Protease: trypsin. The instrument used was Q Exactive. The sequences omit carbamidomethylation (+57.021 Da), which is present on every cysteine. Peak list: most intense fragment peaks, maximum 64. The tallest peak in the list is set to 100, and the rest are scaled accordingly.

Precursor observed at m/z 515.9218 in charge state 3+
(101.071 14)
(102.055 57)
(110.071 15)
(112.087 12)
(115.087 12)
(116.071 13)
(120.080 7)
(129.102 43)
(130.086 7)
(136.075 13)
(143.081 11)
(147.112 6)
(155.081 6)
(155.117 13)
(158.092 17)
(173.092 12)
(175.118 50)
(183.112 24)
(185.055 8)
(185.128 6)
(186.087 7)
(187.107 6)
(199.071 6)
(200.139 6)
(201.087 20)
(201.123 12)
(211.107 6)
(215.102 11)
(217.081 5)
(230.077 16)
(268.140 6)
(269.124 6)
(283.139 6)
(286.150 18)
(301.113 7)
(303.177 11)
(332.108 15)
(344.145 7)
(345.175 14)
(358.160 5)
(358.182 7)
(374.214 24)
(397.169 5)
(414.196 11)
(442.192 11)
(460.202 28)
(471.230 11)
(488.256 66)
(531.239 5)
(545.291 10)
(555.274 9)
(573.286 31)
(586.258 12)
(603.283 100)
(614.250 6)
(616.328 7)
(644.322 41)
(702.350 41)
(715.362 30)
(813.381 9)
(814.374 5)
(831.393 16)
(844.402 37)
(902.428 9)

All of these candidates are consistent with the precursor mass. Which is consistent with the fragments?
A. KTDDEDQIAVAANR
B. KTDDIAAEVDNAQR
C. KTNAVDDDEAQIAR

Candidate B, KTDDIAAEVDNAQR. Looking at matched b and y ions, we get 4 for A, 16 for B and 1 for C.

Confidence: 99%
Peak labels:
| m/z | ion |
|---|---|
| 101.07 | Q immonium |
| 102.06 | E immonium |
| 112.09 | R-NH3 immonium |
| 115.09 | AA-CO internal |
| 143.08 | AA internal |
| 158.09 | y1-NH3 |
| 173.09 | b3++ |
| 175.12 | y1 |
| 185.13 | IA internal |
| 186.09 | NA internal |
| 187.11 | VD-CO internal |
| 199.07 | TD-H2O internal |
| 201.09 | AE internal |
| 215.10 | VD internal |
| 217.08 | TD internal |
| 230.08 | DN internal |
| 286.15 | y2-NH3 |
| 301.11 | DNA internal |
| 303.18 | y2 |
| 332.11 | TDD internal |
| 344.15 | DDI internal |
| 345.18 | b3 |
| 358.18 | b7++ |
| 374.21 | y3 |
| 442.19 | b4-H2O |
| 460.20 | b4 |
| 471.23 | y4-NH3 |
| 488.26 | y4 |
| 545.29 | a5 |
| 555.27 | b5-H2O |
| 573.29 | b5 |
| 586.26 | y5-NH3 |
| 603.28 | y5 |
| 616.33 | a6 |
| 644.32 | b6 |
| 702.35 | y6 |
| 715.36 | b7 |
| 813.38 | y7-H2O |
| 831.39 | y7 |
| 844.40 | b8 |
| 902.43 | y8 |